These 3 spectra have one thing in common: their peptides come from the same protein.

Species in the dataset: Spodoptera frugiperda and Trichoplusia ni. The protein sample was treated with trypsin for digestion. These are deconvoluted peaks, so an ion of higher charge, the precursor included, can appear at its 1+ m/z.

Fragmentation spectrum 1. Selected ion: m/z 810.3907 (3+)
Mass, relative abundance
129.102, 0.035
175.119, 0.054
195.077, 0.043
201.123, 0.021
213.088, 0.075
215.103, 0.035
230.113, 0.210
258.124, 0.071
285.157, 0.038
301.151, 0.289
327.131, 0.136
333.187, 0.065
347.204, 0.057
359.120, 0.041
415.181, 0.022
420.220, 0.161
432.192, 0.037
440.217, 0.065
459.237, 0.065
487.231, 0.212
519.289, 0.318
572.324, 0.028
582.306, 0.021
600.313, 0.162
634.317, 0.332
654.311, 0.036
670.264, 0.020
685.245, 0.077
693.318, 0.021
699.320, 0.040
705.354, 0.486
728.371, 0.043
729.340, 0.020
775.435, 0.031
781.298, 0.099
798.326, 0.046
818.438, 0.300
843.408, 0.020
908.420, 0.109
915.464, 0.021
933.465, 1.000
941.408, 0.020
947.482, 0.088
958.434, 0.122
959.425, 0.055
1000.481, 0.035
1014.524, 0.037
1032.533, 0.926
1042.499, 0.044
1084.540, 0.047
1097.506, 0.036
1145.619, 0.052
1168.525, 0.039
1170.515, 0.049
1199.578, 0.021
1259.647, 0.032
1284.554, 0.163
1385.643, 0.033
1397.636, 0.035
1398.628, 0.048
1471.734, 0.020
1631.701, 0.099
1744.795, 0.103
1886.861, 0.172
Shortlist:
* TQAWIQDDPDNIVDLADVSASR	0.99
Peak labels: y1 (175.119) | b2-NH3 (213.088) | VD internal (215.103) | b2 (230.113) | AW internal (258.124) | b3 (301.151) | PDN internal (327.131) | y3 (333.187) | QDD internal (359.120) | DLAD internal (415.181) | y4 (420.220) | PDNI internal (440.217) | a4 (459.237) | b4 (487.231) | y5 (519.289) | a5 (572.324) | b5-H2O (582.306) | b5 (600.313) | y6 (634.317) | PDNIVD internal (654.311) | y7 (705.354) | b6 (728.371) | y8 (818.438) | b7 (843.408) | y9-H2O (915.464) | y9 (933.465) | b8-NH3 (941.408) | b8 (958.434) | y10-H2O (1014.524) | y10 (1032.533) | y11 (1145.619) | b10 (1170.515) | b11 (1284.554) | b12 (1397.636) | b12 iso1 (1398.628) | y14 (1471.734)

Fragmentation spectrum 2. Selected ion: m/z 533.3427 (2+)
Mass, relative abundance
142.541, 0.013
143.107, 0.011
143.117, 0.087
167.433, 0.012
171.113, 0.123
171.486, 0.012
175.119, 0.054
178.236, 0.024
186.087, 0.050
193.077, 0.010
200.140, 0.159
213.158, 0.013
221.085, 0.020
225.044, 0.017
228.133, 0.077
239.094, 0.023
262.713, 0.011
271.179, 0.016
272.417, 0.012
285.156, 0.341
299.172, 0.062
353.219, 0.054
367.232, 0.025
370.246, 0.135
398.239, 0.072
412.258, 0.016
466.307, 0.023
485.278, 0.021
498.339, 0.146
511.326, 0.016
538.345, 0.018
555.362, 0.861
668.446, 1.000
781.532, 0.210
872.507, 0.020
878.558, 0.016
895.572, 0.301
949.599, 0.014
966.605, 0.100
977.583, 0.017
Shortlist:
* VANILGPLLR	0.99
Peak labels: a2 (143.117) | b2 (171.113) | y1 (175.119) | AN internal (186.087) | NI-CO internal (200.140) | NI internal (228.133) | y2-NH3 (271.179) | b3 (285.156) | ANI internal (299.172) | a4 (370.246) | b4 (398.239) | ANIL internal (412.258) | y4 (498.339) | b5 (511.326) | y5 (555.362) | y6 (668.446) | y7 (781.532) | y8 (895.572) | y9 (966.605)

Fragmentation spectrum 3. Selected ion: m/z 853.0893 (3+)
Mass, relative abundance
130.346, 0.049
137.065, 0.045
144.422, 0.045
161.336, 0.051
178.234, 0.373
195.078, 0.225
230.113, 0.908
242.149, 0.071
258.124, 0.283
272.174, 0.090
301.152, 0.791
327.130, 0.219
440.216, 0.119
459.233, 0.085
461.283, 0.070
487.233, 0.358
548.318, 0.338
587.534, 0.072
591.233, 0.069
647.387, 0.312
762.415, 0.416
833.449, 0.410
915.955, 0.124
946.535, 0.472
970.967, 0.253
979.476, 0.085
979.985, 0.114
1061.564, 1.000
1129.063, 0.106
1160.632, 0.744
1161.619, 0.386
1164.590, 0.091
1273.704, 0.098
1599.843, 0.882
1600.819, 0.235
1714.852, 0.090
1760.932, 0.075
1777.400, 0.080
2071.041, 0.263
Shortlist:
* TQAWIQDDPDNIVDLADVSASRK	0.99
Peak labels: b2 (230.113) | IQ internal (242.149) | AW internal (258.124) | b3 (301.152) | PDN internal (327.130) | PDNI internal (440.216) | a4 (459.233) | y4 (461.283) | b4 (487.233) | y5 (548.318) | y6 (647.387) | y7 (762.415) | y8 (833.449) | y9 (946.535) | y18-NH3^2 (970.967) | y18^2 (979.476) | y18^2 iso1 (979.985) | y10 (1061.564) | y20^2 (1129.063) | y11 (1160.632) | y21^2 (1164.590) | y15 (1599.843) | y19 (2071.041)

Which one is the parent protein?
RRP12-like protein (LOC113502798, A0A7E5WHR7, Trichoplusia ni).

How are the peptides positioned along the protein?
VANILGPLLR (529-538), TQAWIQDDPDNIVDLADVSASR (1164-1185), TQAWIQDDPDNIVDLADVSASRK (1164-1186).

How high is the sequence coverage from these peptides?
Coverage by residue: 33 of 1374 (2%).